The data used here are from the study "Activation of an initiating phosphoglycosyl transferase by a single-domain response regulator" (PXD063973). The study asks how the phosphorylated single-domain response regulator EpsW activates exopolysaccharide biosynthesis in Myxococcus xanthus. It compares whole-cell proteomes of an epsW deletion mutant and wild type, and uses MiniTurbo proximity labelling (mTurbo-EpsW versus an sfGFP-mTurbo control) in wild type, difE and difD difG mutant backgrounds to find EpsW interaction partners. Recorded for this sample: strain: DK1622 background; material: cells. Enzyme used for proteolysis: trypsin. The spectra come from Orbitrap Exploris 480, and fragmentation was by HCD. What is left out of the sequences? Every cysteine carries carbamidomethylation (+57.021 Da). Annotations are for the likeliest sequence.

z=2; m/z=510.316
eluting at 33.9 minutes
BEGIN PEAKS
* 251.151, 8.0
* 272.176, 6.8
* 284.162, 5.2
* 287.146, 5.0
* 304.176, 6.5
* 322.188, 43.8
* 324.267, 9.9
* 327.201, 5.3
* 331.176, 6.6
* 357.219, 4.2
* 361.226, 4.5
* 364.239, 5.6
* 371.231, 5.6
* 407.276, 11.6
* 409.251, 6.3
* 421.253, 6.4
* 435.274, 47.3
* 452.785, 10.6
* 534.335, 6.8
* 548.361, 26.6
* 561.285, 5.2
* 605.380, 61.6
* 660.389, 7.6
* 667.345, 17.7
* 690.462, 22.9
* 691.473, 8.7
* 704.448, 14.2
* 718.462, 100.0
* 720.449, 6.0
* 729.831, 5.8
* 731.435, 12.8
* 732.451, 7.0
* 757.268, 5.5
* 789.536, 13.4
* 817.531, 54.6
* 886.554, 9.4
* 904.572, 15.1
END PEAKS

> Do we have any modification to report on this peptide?
None.

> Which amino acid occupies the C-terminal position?
P, that is, proline.

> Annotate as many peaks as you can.
m/z 251.15: int. LH
m/z 284.16: y3-H2O
m/z 304.18: b3-H2O
m/z 322.19: b3
m/z 407.28: a4
m/z 409.25: y8-H2O^2
m/z 435.27: b4
m/z 452.79: b9^2
m/z 548.36: b5
m/z 605.38: b6
m/z 718.46: b7
m/z 789.54: a8
m/z 817.53: b8
m/z 886.55: b9-H2O
m/z 904.57: b9

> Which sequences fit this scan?
ALHLLGLVSP (confident)

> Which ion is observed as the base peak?
m/z 718.462: b7, the first 7 residues (ALHLLGL), charge 1+.

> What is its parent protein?
2,3-bisphosphoglycerate-independent phosphoglycerate mutase (gpmI, Q1DCX8), residues 111 to 120.

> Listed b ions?
b3, b4, b5, b6, b7, b8 and b9.

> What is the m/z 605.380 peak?
m/z 605.380, ion b6, the first 6 residues (ALHLLG), charge 1+.